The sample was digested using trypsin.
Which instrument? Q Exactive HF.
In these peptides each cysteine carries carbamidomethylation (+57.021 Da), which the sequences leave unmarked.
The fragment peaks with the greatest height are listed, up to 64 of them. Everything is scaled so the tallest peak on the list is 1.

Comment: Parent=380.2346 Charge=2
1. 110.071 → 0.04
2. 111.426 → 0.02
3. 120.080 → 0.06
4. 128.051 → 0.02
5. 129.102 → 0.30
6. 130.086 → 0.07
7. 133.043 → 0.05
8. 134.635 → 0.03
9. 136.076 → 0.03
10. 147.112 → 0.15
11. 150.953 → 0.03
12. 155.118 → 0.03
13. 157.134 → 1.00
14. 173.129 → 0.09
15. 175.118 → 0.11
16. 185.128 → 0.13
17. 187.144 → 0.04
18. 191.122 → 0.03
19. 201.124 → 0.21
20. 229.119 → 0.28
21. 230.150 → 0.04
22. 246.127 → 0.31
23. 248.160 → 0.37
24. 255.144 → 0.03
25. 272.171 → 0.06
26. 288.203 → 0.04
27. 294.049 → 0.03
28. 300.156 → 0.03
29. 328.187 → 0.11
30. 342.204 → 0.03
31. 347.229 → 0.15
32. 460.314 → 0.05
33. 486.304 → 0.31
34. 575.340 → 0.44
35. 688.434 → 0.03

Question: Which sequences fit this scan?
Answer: AIDLVTK - 99%

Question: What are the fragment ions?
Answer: 129.10 [y1-H2O], 130.09 [y1-NH3], 147.11 [y1], 157.13 [a2], 173.13 [internal-VT-CO], 185.13 [b2], 201.12 [internal-VT], 229.12 [internal-ID], 230.15 [y2-H2O], 248.16 [y2], 300.16 [b3], 328.19 [internal-DLV], 342.20 [internal-IDL], 347.23 [y3], 460.31 [y4], 575.34 [y5]

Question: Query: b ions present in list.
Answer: b2 and b3.

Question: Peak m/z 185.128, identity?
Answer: m/z 185.128, ion b2, the first 2 residues (AI), charge 1+.

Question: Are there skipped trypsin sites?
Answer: None present.